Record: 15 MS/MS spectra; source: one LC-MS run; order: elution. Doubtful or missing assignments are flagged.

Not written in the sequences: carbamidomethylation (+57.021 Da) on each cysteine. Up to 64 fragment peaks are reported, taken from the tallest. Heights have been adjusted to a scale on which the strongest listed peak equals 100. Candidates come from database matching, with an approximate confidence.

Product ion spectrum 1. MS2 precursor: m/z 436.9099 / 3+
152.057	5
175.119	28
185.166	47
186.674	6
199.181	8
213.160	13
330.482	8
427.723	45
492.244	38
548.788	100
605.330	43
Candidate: VLIEAHSGGNRR
Confidence in the match: highly likely
Competing matches: n/a
Calculated monoisotopic mass: 1307.7058 Da
Ions assigned:
y1 +R: 175.12
y8++: 427.72
y9++ +E: 492.24
y10++ +I: 548.79
y11++ +L: 605.33
b2 +VL: 213.16
a2: 185.17

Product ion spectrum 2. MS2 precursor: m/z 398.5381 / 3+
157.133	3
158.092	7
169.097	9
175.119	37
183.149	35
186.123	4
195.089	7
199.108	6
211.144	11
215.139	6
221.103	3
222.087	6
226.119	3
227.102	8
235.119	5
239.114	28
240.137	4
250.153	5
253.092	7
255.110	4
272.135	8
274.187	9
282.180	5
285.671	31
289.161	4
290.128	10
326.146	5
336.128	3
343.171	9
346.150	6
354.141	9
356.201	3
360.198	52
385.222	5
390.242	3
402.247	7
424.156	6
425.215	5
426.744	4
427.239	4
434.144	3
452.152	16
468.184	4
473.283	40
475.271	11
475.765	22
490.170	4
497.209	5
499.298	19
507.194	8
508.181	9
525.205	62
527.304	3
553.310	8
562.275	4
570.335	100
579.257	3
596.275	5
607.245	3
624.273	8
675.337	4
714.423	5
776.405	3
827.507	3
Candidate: THDNGVPIANR
Confidence in the match: almost certain
Competing matches: n/a
Calculated monoisotopic mass: 1192.5949 Da
Ions assigned:
y1 +R: 175.12
y2 +N: 289.16
y3 +A: 360.20
y4 +I: 473.28
y5 +P: 570.34
y5++: 285.67
b2 +TH: 239.11
b3 +D: 354.14
b4 +N: 468.18
b5 +G: 525.21
b6 +V: 624.27
y1-NH3: 158.09
y2-NH3: 272.14
y3-NH3: 343.17
y5-NH3: 553.31
b2-H2O: 221.10
b3-H2O: 336.13
b5-H2O: 507.19
b5-NH3: 508.18
b6-NH3: 607.25
a3: 326.15
a5: 497.21
a6: 596.28
internal-PI-CO: 183.15
internal-PI: 211.14
internal-HD: 253.09
internal-PIA: 282.18
internal-HDNG: 424.16
Another precursor seems to contribute: HPELSKPQVR, charge 3, m/z 397.56; its peaks: b2 235.12, y2 274.19, y3 402.25, y4 499.30, y6 714.42, y7 827.51

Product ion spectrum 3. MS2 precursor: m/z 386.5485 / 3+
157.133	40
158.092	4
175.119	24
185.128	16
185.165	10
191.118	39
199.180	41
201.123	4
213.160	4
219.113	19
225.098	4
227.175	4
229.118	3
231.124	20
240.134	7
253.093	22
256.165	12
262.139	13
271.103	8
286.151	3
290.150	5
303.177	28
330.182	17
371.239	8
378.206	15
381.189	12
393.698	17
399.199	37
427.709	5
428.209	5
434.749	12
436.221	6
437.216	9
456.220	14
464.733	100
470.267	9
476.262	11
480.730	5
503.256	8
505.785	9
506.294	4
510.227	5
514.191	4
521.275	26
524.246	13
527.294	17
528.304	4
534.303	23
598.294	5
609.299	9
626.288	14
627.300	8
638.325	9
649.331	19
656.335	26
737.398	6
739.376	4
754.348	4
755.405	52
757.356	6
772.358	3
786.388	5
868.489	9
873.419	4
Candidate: FAAIVEKHDK
Confidence in the match: almost certain
Competing matches: n/a
Calculated monoisotopic mass: 1156.6241 Da
Ions assigned:
y2 +DK: 262.14
y3 +H: 399.20
y4 +K: 527.29
y5 +E: 656.34
y6 +V: 755.41
y6++: 378.21
y7 +I: 868.49
y7++: 434.75
y8++ +A: 470.27
y9++ +A: 505.79
b2 +FA: 219.11
b3 +A: 290.15
y3-H2O: 381.19
y5-H2O: 638.33
y6-H2O: 737.40
a2: 191.12
internal-AAI: 256.17
Another precursor seems to contribute: LSSSHDYPVR, charge 3, m/z 387.53; its peaks: y1 175.12, b2 201.12, y3 371.24, y4 534.30, y5 649.33, y6 786.39, y7 873.42

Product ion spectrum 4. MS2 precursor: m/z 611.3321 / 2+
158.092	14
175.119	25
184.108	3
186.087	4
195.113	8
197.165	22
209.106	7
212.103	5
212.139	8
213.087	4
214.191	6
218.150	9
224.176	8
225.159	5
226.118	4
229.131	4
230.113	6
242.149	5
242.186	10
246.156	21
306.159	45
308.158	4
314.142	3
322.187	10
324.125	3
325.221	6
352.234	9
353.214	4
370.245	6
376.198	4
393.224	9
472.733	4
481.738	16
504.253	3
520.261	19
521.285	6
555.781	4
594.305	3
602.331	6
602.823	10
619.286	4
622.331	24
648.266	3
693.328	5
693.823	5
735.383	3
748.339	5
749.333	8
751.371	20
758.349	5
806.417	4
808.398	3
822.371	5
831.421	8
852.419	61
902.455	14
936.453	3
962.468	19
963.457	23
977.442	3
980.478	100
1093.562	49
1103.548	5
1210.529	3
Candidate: KIQTETQFAR
Confidence in the match: almost certain
Competing matches: n/a
Calculated monoisotopic mass: 1220.6513 Da
Ions assigned:
y1 +R: 175.12
y2 +A: 246.16
y3 +F: 393.22
y4 +Q: 521.29
y5 +T: 622.33
y6 +E: 751.37
y7 +T: 852.42
y8 +Q: 980.48
y9 +I: 1093.56
b2 +KI: 242.19
b3 +Q: 370.25
y1-NH3: 158.09
y2-NH3: 229.13
y4-NH3: 504.25
y8-H2O: 962.47
y8-NH3: 963.46
y8-H2O++: 481.74
b2-H2O: 224.18
b2-NH3: 225.16
b3-H2O: 352.23
b3-NH3: 353.21
a2: 214.19
precursor-H2O++: 602.33
precursor-NH3++: 602.82
internal-QT-H2O: 212.10
internal-QT: 230.11
internal-IQ: 242.15

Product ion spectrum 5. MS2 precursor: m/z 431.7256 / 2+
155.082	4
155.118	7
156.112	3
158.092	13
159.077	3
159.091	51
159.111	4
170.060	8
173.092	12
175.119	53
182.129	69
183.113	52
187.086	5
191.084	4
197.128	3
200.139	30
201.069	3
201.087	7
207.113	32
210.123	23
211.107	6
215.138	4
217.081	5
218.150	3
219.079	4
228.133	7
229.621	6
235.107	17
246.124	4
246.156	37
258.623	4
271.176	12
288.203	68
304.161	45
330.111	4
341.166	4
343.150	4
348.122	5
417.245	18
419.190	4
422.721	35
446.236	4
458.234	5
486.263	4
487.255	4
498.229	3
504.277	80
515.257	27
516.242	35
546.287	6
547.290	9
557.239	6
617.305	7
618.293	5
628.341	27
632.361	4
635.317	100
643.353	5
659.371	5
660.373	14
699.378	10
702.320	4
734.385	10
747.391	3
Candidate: YALGPDAR
Confidence in the match: highly likely
Competing matches: n/a
Calculated monoisotopic mass: 861.4345 Da
Ions assigned:
y1 +R: 175.12
y2 +A: 246.16
y4 +PD: 458.23
y4++: 229.62
y5 +G: 515.26
y6 +L: 628.34
y7 +A: 699.38
b2 +YA: 235.11
y1-NH3: 158.09
y5-NH3: 498.23
a2: 207.11
precursor-H2O++: 422.72
Another precursor seems to contribute: ASWPDER, charge 2, m/z 430.70; its peaks: b2 159.08, y2 304.16, y3 419.19, y4 516.24, b5 557.24, y5 702.32

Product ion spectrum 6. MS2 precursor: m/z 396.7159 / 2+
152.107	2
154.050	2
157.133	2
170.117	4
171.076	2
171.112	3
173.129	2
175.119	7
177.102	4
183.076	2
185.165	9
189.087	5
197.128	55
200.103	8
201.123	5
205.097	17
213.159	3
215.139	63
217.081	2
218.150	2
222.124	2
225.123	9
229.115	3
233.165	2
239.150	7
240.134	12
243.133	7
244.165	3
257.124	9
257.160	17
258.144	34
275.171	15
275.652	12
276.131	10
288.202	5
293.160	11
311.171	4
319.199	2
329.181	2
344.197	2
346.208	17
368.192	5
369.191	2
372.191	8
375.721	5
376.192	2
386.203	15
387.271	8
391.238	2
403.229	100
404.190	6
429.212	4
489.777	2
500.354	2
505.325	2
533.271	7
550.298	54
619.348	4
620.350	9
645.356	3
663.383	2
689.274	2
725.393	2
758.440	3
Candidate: ELFGAQK
Confidence in the match: almost certain
Competing matches: n/a
Calculated monoisotopic mass: 791.4178 Da
Ions assigned:
y2 +QK: 275.17
y3 +A: 346.21
y4 +G: 403.23
y5 +F: 550.30
y5++: 275.65
y6 +L: 663.38
b2 +EL: 243.13
y2-H2O: 257.16
y2-NH3: 258.14
y3-NH3: 329.18
y4-NH3: 386.20
y5-NH3: 533.27
b2-H2O: 225.12
b3-H2O: 372.19
b4-H2O: 429.21
a2: 215.14
internal-FG-CO: 177.10
internal-AQ: 200.10
internal-FG: 205.10
internal-GAQ: 257.12
internal-FGAQ: 404.19

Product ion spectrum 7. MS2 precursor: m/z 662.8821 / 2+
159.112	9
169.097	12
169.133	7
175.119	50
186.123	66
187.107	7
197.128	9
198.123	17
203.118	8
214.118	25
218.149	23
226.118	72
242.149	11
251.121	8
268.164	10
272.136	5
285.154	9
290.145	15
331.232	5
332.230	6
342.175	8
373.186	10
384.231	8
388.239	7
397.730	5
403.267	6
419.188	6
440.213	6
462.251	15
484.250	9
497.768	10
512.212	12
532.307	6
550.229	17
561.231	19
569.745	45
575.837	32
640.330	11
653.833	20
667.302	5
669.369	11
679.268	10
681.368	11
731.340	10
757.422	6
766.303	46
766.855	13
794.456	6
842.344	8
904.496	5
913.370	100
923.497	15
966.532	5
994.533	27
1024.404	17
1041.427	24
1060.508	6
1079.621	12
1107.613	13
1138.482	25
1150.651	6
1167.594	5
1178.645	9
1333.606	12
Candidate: AERGPVAIEAIAK
Confidence in the match: highly likely
Competing matches: n/a
Calculated monoisotopic mass: 1323.7510 Da
Ions assigned:
y2 +AK: 218.15
y3 +I: 331.23
b7: 681.37
b8 +I: 794.46
b8++: 397.73
b9 +E: 923.50
b9++: 462.25
b10 +A: 994.53
b10++: 497.77
b11 +I: 1107.61
b12 +A: 1178.65
a10: 966.53
a11: 1079.62
a12: 1150.65
Another precursor seems to contribute: VSPQFSEMEDR, charge 2, m/z 662.79; its peaks: y1 175.12, b2 187.11, y2 290.15, y3 419.19, y4 550.23, y5 679.27, y6 766.30, y7 913.37, y8 1041.43, y9 1138.48

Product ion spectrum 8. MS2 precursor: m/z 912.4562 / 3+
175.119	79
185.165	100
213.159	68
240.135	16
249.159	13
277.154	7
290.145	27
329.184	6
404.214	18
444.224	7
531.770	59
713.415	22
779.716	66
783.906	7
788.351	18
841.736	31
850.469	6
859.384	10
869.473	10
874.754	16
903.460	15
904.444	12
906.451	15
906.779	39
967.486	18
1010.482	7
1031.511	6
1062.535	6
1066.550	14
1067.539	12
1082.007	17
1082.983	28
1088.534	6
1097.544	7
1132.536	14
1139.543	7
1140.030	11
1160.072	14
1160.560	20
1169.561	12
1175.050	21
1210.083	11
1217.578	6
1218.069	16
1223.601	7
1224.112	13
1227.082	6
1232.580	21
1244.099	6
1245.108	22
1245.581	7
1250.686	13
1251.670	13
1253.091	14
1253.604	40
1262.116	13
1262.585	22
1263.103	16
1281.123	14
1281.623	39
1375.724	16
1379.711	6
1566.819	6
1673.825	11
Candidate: LVADGSNQGFTGLQREPYLNREDR
Confidence in the match: about even
Competing matches: n/a
Ions assigned:
y1 +R: 175.12
y2 +D: 290.15
y8: 1062.54
y8++: 531.77
y22++: 1262.12
y22+++: 841.74
y23+++ +V: 874.75
b2 +LV: 213.16
b16: 1673.83
b18++ +PY: 967.49
b22++: 1223.60
b23++ +D: 1281.12
y17-NH3++: 1031.51
y18-NH3++: 1088.53
y20-H2O++: 1160.07
y20-NH3++: 1160.56
y21-H2O++: 1217.58
y21-NH3++: 1218.07
y22-H2O++: 1253.09
y22-NH3++: 1253.60
a2: 185.17
precursor-H2O+++: 906.45
precursor-NH3+++: 906.78
internal-YL-CO: 249.16
internal-YL: 277.15
b22++ M+1: 1224.11
b23++ M+1: 1281.62

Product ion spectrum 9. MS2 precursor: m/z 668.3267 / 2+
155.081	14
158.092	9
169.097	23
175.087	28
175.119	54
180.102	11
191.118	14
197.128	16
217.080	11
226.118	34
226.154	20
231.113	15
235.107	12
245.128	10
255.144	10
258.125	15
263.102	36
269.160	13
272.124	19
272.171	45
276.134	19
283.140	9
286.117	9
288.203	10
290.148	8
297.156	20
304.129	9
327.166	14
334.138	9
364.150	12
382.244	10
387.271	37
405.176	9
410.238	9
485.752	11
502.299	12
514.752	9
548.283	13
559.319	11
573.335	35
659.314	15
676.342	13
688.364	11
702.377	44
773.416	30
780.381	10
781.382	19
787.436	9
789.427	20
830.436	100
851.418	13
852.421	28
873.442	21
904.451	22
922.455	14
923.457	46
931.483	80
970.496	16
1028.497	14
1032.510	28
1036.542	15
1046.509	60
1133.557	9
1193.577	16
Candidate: AAFDTGAEADLVR
Confidence in the match: almost certain
Competing matches: n/a
Calculated monoisotopic mass: 1334.6466 Da
Ions assigned:
y1 +R: 175.12
y3 +LV: 387.27
y4 +D: 502.30
y5 +A: 573.34
y6 +E: 702.38
y7 +A: 773.42
y8 +G: 830.44
y9 +T: 931.48
y10 +D: 1046.51
y11 +F: 1193.58
b3 +AAF: 290.15
b4 +D: 405.18
y1-NH3: 158.09
y10-H2O: 1028.50
y10-H2O++: 514.75
internal-AEA: 272.12
internal-AFD: 334.14
internal-FDT: 364.15

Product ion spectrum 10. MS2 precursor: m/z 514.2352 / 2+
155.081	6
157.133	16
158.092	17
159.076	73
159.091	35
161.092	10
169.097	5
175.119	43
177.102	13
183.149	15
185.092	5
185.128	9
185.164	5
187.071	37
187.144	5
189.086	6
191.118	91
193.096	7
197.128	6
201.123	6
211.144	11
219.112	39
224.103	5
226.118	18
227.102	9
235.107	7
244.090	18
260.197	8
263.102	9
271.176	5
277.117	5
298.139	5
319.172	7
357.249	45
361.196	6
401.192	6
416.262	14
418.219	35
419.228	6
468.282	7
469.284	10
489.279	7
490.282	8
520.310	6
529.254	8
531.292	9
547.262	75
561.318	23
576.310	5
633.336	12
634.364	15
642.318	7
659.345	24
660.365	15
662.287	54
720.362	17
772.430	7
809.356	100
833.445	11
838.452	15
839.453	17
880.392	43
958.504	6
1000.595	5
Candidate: FAFDEGWR
Confidence in the match: almost certain
Competing matches: n/a
Calculated monoisotopic mass: 1026.4559 Da
Ions assigned:
y1 +R: 175.12
y2 +W: 361.20
y3 +G: 418.22
y4 +E: 547.26
y5 +D: 662.29
y6 +F: 809.36
y7 +A: 880.39
b2 +FA: 219.11
y1-NH3: 158.09
y3-NH3: 401.19
y4-H2O: 529.25
a2: 191.12
internal-EG-CO: 159.08
internal-EG: 187.07
internal-FD-CO: 235.11
internal-FD: 263.10
imm(W): 159.09

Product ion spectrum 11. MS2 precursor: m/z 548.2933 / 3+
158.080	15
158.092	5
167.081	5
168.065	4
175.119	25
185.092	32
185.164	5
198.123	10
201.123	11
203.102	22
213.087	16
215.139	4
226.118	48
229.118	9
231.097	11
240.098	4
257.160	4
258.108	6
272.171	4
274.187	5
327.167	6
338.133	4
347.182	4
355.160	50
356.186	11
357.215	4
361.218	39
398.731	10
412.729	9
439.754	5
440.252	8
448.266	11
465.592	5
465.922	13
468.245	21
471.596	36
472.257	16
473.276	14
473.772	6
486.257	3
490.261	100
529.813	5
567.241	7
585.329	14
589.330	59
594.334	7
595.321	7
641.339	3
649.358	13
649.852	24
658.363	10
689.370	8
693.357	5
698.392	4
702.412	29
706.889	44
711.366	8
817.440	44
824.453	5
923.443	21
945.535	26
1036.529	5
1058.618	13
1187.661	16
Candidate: ETPQEIKDLVESVR
Confidence in the match: almost certain
Competing matches: n/a
Calculated monoisotopic mass: 1641.8574 Da
Ions assigned:
y1 +R: 175.12
y2 +V: 274.19
y3 +S: 361.22
y4 +E: 490.26
y5 +V: 589.33
y6 +L: 702.41
y7 +D: 817.44
y8 +K: 945.54
y8++: 473.28
y9 +I: 1058.62
y9++: 529.81
y10 +E: 1187.66
y10++: 594.33
y11++ +Q: 658.36
y12++ +P: 706.89
y12+++: 471.60
b2 +ET: 231.10
y1-NH3: 158.09
y2-NH3: 257.16
y10-H2O++: 585.33
y11-H2O++: 649.36
y11-NH3++: 649.85
b2-H2O: 213.09
b5-H2O: 567.24
b8-H2O: 923.44
b9-H2O: 1036.53
a2: 203.10
internal-PQ-CO: 198.12
internal-DL-CO: 201.12
internal-PQ: 226.12
internal-DL: 229.12
internal-QE-H2O: 240.10
internal-QE: 258.11
internal-TPQ: 327.17
internal-PQE: 355.16
internal-IKD: 357.22
internal-PQEI: 468.25
internal-EIKD: 486.26
internal-PQEIKD: 711.37

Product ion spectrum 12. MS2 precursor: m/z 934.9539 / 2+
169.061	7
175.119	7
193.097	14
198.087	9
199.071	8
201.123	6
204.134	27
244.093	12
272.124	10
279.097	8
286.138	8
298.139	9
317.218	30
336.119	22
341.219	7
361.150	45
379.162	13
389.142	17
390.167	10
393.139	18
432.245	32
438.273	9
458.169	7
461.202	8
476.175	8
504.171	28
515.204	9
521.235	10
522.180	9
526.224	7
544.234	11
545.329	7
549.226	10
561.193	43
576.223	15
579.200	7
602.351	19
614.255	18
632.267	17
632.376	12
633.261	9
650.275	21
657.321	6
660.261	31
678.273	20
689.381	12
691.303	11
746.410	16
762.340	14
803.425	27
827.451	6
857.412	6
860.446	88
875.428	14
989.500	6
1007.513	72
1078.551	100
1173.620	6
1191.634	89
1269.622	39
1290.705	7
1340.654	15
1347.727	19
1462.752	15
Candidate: EGGYDGVIAFGGGSGLDLGK
Confidence in the match: almost certain
Competing matches: n/a
Calculated monoisotopic mass: 1867.8952 Da
Ions assigned:
y2 +GK: 204.13
y3 +L: 317.22
y4 +D: 432.25
y5 +L: 545.33
y6 +G: 602.35
y7 +S: 689.38
y8 +G: 746.41
y9 +G: 803.43
y10 +G: 860.45
y11 +F: 1007.51
y12 +A: 1078.55
y13 +I: 1191.63
y14 +V: 1290.71
y15 +G: 1347.73
y16 +D: 1462.75
b3 +EGG: 244.09
b5 +YD: 522.18
b6 +G: 579.20
b7 +V: 678.27
y11-H2O: 989.50
y13-H2O: 1173.62
b2-H2O: 169.06
b4-H2O: 389.14
b5-H2O: 504.17
b6-H2O: 561.19
b7-H2O: 660.26
a7: 650.28
internal-DGV: 272.12
internal-YD: 279.10
internal-GLD: 286.14
internal-GYD: 336.12
internal-GVIA: 341.22
internal-GGYD: 393.14

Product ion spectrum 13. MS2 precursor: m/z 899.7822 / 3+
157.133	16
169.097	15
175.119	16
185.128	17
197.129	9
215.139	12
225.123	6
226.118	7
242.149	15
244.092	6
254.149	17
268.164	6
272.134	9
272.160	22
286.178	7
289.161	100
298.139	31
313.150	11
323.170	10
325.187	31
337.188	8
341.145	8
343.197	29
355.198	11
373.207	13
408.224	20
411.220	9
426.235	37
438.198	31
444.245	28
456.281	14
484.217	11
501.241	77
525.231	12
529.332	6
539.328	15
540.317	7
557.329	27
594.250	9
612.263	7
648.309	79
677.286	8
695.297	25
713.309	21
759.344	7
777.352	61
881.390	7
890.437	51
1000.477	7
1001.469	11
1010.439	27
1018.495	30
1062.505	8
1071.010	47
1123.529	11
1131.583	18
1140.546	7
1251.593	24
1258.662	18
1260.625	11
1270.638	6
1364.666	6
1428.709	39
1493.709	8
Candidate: AISALTPPQDSSTPAELQLEFPDNR
Confidence in the match: almost certain
Competing matches: n/a
Calculated monoisotopic mass: 2696.3293 Da
Ions assigned:
y1 +R: 175.12
y2 +N: 289.16
y4 +PD: 501.24
y5 +F: 648.31
y6 +E: 777.35
y7 +L: 890.44
y8 +Q: 1018.50
y9 +L: 1131.58
y10 +E: 1260.63
y12 +PA: 1428.71
y19++: 1071.01
b2 +AI: 185.13
b3 +S: 272.16
b4 +A: 343.20
b5 +L: 456.28
b6 +T: 557.33
y2-NH3: 272.13
y4-NH3: 484.22
y6-H2O: 759.34
y8-H2O: 1000.48
y8-NH3: 1001.47
y19-NH3++: 1062.51
b3-H2O: 254.15
b4-H2O: 325.19
a2: 157.13
a6: 529.33
internal-PA: 169.10
internal-LT-H2O: 197.13
internal-LT: 215.14
internal-PQ: 226.12
internal-LQ: 242.15
internal-QD: 244.09
internal-ALT-H2O: 268.16
internal-ALT: 286.18
internal-PAE: 298.14
internal-PPQ: 323.17
internal-PQD: 341.15
internal-SALT: 373.21
internal-PAEL: 411.22
internal-PPQD: 438.20
internal-PPQDS: 525.23
internal-PPQDSS: 612.26

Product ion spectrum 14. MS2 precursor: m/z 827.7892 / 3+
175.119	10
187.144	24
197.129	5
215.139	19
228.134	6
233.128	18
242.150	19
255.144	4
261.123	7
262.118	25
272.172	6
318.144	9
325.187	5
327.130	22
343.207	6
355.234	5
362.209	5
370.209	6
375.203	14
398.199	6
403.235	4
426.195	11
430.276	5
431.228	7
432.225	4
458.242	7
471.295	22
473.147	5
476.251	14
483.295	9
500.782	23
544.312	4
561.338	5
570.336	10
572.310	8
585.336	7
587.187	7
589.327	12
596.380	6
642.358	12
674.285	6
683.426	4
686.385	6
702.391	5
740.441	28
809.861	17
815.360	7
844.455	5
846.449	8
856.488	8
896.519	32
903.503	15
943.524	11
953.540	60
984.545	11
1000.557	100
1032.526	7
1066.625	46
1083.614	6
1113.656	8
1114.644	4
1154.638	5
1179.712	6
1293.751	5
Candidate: GAIIGALTM(+15.99)VPNDVIPYGLVQAPR
Confidence in the match: almost certain
Competing matches: n/a
Calculated monoisotopic mass: 2480.3461 Da
Ions assigned:
y1 +R: 175.12
y2 +P: 272.17
y3 +A: 343.21
y5 +VQ: 570.34
y6 +L: 683.43
y7 +G: 740.44
y8 +Y: 903.50
y9 +P: 1000.56
y9++: 500.78
b3 +GAI: 242.15
b4 +I: 355.23
b6 +GA: 483.30
b7 +L: 596.38
b9 +TM(+15.99): 844.46
b10 +V: 943.52
y2-NH3: 255.14
y7-NH3++: 362.21
internal-PYG: 318.14
internal-PND: 327.13
internal-VPND: 426.20
internal-IPYG: 431.23

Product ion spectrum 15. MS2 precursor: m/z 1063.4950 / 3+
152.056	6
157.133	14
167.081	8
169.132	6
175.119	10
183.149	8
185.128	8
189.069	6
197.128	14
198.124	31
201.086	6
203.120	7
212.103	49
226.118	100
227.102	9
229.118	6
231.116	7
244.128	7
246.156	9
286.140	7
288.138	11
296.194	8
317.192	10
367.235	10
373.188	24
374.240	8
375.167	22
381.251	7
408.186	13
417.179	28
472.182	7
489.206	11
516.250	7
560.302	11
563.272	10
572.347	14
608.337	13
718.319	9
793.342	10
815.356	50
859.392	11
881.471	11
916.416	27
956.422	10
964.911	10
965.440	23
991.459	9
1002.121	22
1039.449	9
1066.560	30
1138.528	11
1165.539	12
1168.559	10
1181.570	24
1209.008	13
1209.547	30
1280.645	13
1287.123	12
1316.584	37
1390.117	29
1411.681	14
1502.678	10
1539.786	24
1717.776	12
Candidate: ALPQFSTDMADDELDKMVDNATTASNFLK
Confidence in the match: highly likely
Competing matches: n/a
Calculated monoisotopic mass: 3187.4689 Da
Ions assigned:
y5: 608.34
y8 +TTA: 881.47
y10 +NA: 1066.56
y11 +D: 1181.57
y12 +V: 1280.65
y13 +M: 1411.68
y14 +K: 1539.79
y24++: 1316.58
y25++ +F: 1390.12
y27++ +PQ: 1502.68
y27+++: 1002.12
b2 +AL: 185.13
b9: 991.46
a2: 157.13
internal-PQF: 373.19
internal-DKM: 375.17

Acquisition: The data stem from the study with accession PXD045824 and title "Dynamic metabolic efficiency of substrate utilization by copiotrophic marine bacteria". Organisms in this study: Alteromonas macleodii and Ruegeria pomeroyi DSS-3. Sample details: strain: DSS-3; material: cells; medium: acetate. Protein cleavage by trypsin. Data were collected on Orbitrap Fusion.